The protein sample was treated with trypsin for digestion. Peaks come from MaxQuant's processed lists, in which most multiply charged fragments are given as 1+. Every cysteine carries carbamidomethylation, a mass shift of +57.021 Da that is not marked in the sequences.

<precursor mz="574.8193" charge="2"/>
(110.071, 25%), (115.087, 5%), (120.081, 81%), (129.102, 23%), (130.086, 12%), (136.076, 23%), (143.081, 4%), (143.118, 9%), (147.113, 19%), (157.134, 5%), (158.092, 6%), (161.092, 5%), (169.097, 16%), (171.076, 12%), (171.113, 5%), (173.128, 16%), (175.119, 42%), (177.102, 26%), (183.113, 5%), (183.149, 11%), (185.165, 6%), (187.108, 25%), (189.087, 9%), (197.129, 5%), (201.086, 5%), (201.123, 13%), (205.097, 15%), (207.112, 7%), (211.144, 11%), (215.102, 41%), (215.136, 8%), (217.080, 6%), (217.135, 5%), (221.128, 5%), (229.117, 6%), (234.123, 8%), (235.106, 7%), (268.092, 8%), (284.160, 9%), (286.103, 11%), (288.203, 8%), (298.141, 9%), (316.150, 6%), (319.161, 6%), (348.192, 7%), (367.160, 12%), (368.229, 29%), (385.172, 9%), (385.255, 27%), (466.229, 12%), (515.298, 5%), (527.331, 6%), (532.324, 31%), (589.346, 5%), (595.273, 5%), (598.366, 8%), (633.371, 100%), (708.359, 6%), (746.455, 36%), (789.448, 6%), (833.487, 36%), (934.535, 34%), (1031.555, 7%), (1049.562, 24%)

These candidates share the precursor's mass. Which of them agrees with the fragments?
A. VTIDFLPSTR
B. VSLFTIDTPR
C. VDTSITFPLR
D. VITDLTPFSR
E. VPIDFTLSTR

C, namely VDTSITFPLR. Compare the matched b and y ions: 3 for A, 3 for B, 11 for C, 2 for D and 3 for E.

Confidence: confident
Fragment matches:
y5 633.371
immonium F 120.081
y1 175.119
b2 215.102
y6 746.455
y7 833.487
y8 934.535
y4 532.324
y3-NH3 368.229
y3 385.255
a2 187.108
y9 1049.562
internal SI-CO 173.128
internal SI 201.123
internal TS-H2O 171.076
internal PL-CO 183.149
internal PL 211.144
b3-H2O 298.141
internal TS 189.087
b4-H2O 385.172
y2 288.203
y9-H2O 1031.555
internal DT 217.080
b3 316.150
y1-NH3 158.092
internal SI-H2O 183.113
y4-NH3 515.298
internal TS-CO 161.092